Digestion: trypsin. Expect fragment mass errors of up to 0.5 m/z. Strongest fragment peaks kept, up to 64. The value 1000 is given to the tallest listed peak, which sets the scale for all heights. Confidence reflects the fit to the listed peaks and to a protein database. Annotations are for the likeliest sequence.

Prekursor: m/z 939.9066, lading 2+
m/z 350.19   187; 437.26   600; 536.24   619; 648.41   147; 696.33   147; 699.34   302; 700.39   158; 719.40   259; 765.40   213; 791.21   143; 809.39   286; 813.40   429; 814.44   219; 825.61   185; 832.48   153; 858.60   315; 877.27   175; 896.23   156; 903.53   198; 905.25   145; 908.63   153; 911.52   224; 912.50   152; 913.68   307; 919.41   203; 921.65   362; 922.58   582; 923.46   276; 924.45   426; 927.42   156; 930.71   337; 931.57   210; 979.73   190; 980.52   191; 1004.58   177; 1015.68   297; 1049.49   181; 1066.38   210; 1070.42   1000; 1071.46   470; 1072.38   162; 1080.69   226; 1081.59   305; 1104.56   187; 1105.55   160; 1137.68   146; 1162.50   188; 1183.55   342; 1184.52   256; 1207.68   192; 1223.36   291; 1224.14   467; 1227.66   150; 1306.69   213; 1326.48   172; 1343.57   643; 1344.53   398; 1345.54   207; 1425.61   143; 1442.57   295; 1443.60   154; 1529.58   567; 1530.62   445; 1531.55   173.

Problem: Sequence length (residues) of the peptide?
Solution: Number of residues: 14.

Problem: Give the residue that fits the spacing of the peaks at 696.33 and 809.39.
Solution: Delta = 113.06; match: leucine or isoleucine (L/I) (residue mass 113.08).

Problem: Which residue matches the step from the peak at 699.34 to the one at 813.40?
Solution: The spacing comes out at 114.06. That corresponds to asparagine (N), residue mass 114.04.

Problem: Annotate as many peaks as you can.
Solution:
* 350.19 = b2
* 437.26 = y3
* 536.24 = y4 or b4
* 696.33 = b5
* 699.34 = y5
* 700.39 = y5 13C
* 765.40 = y12++
* 791.21 = b6-H2O
* 809.39 = b6
* 813.40 = y6
* 814.44 = y6 13C
* 858.60 = y13++
* 924.45 = y7-NH3
* 930.71 = parent-H2O++
* 1066.38 = b8
* 1070.42 = y8
* 1071.46 = y8 13C
* 1162.50 = b9-H2O
* 1183.55 = y9
* 1184.52 = y9 13C
* 1326.48 = b10-NH3
* 1343.57 = y10
* 1344.53 = y10 13C
* 1425.61 = b11-NH3
* 1442.57 = b11
* 1443.60 = b11 13C
* 1529.58 = y12
* 1530.62 = y12 13C

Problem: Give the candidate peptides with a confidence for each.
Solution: YWGEC[+57.0215]IEQNYVFDR
How sure: almost certain, 99%

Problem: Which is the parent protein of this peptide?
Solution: Nardilysin (A0A8W8J0G1), residues 896 to 909 (other genes whose proteins hold it: 1).

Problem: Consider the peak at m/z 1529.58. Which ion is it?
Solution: The ion y12 accounts for m/z 1529.58: the last 12 residues (GECIEQNYVFDR), charge 1+.

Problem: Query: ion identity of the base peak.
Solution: That's y8 at m/z 1070.42, in other words the last 8 residues (EQNYVFDR), charge 1+.